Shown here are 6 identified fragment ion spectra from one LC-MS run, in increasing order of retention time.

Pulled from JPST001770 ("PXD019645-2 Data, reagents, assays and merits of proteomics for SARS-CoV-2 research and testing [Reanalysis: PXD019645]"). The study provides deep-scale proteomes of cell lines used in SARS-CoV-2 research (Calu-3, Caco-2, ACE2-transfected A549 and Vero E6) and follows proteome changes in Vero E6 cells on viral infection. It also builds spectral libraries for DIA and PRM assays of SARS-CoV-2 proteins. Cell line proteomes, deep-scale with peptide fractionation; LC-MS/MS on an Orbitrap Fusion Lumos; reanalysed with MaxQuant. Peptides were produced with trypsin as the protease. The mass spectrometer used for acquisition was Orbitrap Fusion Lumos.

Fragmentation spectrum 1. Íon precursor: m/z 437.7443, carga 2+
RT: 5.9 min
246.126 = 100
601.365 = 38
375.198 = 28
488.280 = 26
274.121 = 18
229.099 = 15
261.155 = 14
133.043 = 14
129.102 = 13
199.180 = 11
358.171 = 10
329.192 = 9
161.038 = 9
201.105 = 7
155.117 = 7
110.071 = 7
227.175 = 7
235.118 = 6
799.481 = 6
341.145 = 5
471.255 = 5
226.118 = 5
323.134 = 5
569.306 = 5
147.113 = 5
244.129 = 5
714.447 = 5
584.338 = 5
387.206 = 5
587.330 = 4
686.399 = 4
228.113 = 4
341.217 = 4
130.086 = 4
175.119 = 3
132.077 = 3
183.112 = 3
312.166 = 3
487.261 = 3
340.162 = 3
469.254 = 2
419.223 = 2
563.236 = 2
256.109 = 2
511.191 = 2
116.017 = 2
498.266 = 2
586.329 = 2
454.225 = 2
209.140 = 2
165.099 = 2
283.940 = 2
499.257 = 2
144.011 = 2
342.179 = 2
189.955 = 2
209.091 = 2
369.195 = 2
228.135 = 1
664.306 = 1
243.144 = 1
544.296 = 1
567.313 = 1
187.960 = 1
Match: C(+57.02)IIINNK (0.99)
Theoretical neutral mass: 873.4742 Da
Matched intensity: 68%
Cleavages seen: 6 of 6
Fragment matches:
147.113: y1+
261.155: y2+
375.198: y3+
488.280: y4+
601.365: y5+
714.447: y6+
274.121: b2+
387.206: b3+
129.102: y1-H2O+
130.086: y1-NH3+
243.144: y2-H2O+
244.129: y2-NH3+
358.171: y3-NH3+
471.255: y4-NH3+
584.338: y5-NH3+
256.109: b2-H2O+
369.195: b3-H2O+
133.043: a1+
246.126: a2+
199.180: internal II-CO
227.175: internal II
228.135: internal IN
341.217: internal IIN
342.179: internal INN

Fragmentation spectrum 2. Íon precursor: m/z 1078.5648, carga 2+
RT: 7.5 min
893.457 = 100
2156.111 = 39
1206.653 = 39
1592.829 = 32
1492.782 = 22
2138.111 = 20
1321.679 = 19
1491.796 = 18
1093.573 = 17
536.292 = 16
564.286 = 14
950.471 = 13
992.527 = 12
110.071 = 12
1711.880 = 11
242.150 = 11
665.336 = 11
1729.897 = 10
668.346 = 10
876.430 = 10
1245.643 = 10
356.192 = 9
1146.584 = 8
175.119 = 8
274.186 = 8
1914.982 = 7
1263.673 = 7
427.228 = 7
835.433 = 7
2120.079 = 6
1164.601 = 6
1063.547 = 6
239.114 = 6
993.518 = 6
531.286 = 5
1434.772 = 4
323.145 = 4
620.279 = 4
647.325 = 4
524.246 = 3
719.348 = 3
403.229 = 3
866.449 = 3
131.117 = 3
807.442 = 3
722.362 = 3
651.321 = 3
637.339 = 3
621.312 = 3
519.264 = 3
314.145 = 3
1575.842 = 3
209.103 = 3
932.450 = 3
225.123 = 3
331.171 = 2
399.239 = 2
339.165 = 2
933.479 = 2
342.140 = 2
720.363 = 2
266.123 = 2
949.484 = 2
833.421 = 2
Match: LQNAHTGLDLTVPQHQEVR (0.99)
Theoretical neutral mass: 2155.1134 Da
Matched intensity: 86%
Cleavages seen: 16 of 18
Fragment matches:
175.119: y1+
274.186: y2+
403.229: y3+
531.286: y4+
668.346: y5+
893.457: y7+
992.527: y8+
1093.573: y9+
1206.653: y10+
1321.679: y11+
1434.772: y12+
1491.796: y13+
1592.829: y14+
1729.897: y15+
1914.982: y17+
242.150: b2+
356.192: b3+
427.228: b4+
564.286: b5+
665.336: b6+
722.362: b7+
835.433: b8+
950.471: b9+
1063.547: b10+
1164.601: b11+
1263.673: b12+
651.321: y5-NH3+
876.430: y7-NH3+
1711.880: y15-H2O+
949.484: y17-NH3++
225.123: b2-NH3+
339.165: b3-NH3+
647.325: b6-H2O+
932.450: b9-H2O+
1146.584: b11-H2O+
1245.643: b12-H2O+
536.292: a5+
637.339: a6+
807.442: a8+
2156.111: p+
209.103: internal AH
239.114: internal HT
266.123: internal QH
314.145: internal QNA
323.145: internal NAH
620.279: internal PQHQE
719.348: internal PQHQEV
110.071: imm. H

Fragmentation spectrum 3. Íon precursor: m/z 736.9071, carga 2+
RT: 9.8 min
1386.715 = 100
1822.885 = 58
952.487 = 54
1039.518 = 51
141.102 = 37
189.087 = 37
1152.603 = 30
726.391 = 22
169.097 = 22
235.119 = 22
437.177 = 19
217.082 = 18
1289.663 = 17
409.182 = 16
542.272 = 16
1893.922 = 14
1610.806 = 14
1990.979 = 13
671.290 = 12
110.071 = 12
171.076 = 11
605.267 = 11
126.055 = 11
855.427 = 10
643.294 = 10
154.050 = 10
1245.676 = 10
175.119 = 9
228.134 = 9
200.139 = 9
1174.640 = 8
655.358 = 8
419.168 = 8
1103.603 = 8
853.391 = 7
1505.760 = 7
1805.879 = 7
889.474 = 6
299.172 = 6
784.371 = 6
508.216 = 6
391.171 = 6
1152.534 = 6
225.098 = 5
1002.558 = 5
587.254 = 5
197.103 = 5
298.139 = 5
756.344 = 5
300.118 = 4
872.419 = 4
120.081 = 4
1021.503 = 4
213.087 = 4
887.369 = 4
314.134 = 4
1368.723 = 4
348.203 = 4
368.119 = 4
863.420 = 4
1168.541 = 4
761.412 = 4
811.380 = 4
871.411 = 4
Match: NLAATLQDIETKR (0.90)
Theoretical neutral mass: 1471.7995 Da
Matched intensity: 9%
Cleavages seen: 7 of 12
Fragment matches:
175.119: y1+
761.412: y6+
889.474: y7+
1002.558: y8+
1103.603: y9+
1174.640: y10+
1245.676: y11+
228.134: b2+
299.172: b3+
200.139: a2+

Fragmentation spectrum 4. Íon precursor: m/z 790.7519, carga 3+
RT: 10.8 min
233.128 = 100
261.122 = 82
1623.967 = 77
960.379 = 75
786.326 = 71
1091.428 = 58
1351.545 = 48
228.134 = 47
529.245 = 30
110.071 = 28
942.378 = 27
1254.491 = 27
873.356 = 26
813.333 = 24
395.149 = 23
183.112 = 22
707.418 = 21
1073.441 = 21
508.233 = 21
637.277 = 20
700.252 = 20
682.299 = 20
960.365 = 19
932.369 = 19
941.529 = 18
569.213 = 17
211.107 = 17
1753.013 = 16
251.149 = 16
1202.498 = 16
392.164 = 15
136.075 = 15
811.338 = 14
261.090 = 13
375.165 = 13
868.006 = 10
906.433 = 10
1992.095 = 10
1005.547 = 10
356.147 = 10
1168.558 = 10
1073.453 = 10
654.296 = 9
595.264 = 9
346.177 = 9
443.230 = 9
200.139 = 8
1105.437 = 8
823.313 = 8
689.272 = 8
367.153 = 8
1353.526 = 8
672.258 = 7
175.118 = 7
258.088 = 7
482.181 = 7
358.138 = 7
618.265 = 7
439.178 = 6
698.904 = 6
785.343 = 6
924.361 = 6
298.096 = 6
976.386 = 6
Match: SSADQEEPLPHELRPLPVLSR (0.90)
Theoretical neutral mass: 2369.2339 Da
Matched intensity: 15%
Cleavages seen: 6 of 20
Fragment matches:
175.118: y1+
707.418: y12++
1623.967: y14+
1753.013: y15+
941.529: y16++
1005.547: y17++
698.904: y12-NH3++
868.006: y15-H2O++
1992.095: y17-H2O+
110.071: imm. H

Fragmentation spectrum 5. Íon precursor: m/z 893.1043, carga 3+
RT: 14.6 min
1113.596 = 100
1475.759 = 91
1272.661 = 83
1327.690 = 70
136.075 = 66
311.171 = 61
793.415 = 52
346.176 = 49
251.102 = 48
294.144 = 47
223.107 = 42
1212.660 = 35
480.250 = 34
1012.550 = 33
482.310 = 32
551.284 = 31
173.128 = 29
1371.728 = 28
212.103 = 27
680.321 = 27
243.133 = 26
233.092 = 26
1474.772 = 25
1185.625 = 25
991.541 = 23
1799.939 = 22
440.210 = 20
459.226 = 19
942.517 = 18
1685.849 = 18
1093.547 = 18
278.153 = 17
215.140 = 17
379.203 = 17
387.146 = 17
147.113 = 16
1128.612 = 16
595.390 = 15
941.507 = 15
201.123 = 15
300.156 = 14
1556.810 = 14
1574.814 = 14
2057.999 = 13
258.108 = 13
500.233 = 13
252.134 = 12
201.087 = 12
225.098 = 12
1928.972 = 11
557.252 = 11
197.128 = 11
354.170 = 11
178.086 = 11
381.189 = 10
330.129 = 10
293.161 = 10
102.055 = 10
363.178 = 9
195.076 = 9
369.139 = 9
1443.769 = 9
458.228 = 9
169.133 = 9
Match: YSLEGAEELENAVSGHVVLEATTMK (0.99)
Theoretical neutral mass: 2676.2953 Da
Matched intensity: 42%
Cleavages seen: 15 of 24
Fragment matches:
147.113: y1+
278.153: y2+
379.203: y3+
480.250: y4+
551.284: y5+
680.321: y6+
793.415: y7+
991.541: y9+
1128.612: y10+
1185.625: y11+
1272.661: y12+
1371.728: y13+
1556.810: y15+
1685.849: y16+
251.102: b2+
233.092: b2-H2O+
346.176: b3-H2O+
223.107: a2+
258.108: internal EGA
300.156: internal LEG
330.129: internal AEE
381.189: internal VSGH
102.055: imm. E
136.075: imm. Y

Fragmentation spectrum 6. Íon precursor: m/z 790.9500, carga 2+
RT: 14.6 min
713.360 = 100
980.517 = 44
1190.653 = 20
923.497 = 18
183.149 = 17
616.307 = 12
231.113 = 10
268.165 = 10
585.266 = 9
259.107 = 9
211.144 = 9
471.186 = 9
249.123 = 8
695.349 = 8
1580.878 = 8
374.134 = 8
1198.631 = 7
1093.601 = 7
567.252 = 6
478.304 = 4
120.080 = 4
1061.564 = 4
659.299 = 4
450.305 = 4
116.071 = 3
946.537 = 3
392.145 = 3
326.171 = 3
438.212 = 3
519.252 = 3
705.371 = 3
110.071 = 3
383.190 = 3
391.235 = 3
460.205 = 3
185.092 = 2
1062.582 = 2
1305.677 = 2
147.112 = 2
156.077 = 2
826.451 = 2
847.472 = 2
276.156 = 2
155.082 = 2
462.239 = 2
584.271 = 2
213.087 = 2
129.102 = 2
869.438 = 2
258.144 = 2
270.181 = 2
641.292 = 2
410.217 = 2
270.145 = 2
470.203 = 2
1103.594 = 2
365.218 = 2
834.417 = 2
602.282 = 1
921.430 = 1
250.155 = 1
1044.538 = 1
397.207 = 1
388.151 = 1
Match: VGLIHDVFQLVGAGR (0.90)
Theoretical neutral mass: 1579.8835 Da
Matched intensity: 9%
Cleavages seen: 5 of 14
Fragment matches:
847.472: y8+
946.537: y9+
1061.564: y10+
1198.631: y11+
270.181: b3+
1044.538: y10-NH3+
129.102: a2+
1580.878: p+
110.071: imm. H
120.080: imm. F